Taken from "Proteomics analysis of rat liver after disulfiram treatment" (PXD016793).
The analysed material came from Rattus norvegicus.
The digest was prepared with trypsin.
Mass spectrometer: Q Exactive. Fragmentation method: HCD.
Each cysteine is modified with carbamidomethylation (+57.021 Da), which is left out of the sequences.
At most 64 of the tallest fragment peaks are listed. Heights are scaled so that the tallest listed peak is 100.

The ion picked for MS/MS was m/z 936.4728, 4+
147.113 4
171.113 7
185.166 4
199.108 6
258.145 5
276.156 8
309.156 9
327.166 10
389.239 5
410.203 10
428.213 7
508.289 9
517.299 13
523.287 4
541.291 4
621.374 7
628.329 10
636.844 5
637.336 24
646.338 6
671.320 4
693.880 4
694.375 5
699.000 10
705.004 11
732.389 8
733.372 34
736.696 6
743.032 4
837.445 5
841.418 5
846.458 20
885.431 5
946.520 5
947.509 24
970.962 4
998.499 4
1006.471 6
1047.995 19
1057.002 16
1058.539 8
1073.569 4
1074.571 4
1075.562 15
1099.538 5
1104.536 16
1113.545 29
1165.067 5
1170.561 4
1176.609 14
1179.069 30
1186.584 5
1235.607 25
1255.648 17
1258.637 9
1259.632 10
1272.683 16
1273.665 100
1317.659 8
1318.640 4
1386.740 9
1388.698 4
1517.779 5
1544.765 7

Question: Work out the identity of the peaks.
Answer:
| m/z | ion |
|---|---|
| 147.113 | y1 +K |
| 276.156 | y2 +E |
| 389.239 | y3 +I |
| 517.299 | y5 +GA |
| 646.338 | y6 +Q(+0.98) |
| 733.372 | y7 +S |
| 846.458 | y8 +I |
| 947.509 | y9 +T |
| 1075.562 | y10 +Q |
| 1176.609 | y11 +T |
| 1273.665 | y12 +P |
| 637.336 | y12++ |
| 1386.740 | y13 +L |
| 693.880 | y13++ |
| 1517.779 | y14 +M |
| 508.289 | b5 |
| 621.374 | b6 +I |
| 837.445 | b8 +SE |
| 1073.569 | b10 +HV |
| 1317.659 | b12 +ED |
| 1388.698 | b13 +A |
| 1544.765 | b15 +GV |
| 841.418 | b16++ +H |
| 970.962 | b19++ +SGD |
| 1006.471 | b20++ +A |
| 671.320 | b20+++ |
| 1057.002 | b21++ +T |
| 705.004 | b21+++ |
| 1113.545 | b22++ +L |
| 1179.069 | b23++ +M |
| 1235.607 | b24++ +L |
| 258.145 | y2-H2O |
| 628.329 | y6-H2O |
| 1058.539 | y10-NH3 |
| 1255.648 | y12-H2O |
| 1047.995 | b21-H2O++ |
| 1104.536 | b22-H2O++ |
| 185.166 | a2 |
| 171.113 | int PT-CO |
| 199.108 | int PT |
| 309.156 | int PTQ-H2O |
| 327.166 | int PTQ |
| 428.213 | int PTQT |
| 694.375 | y13++ isotope |
| 1074.571 | b10 isotope |

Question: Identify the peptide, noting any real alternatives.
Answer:
1. VISHAISEHVEDAGVHSGDATLMLPTQTISQ(+0.98)GAIEK	firm, 98%

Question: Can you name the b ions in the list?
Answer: b5, b6, b8, b10, b12, b13, b15, b16, b19, b20, b21, b22, b23 and b24.

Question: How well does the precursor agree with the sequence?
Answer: Since the calculated m/z is 936.4703, the error works out to +2.7 ppm.

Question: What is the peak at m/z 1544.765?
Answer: The peak at m/z 1544.765 belongs to b15, i.e. the first 15 residues (VISHAISEHVEDAGV), charge 1+.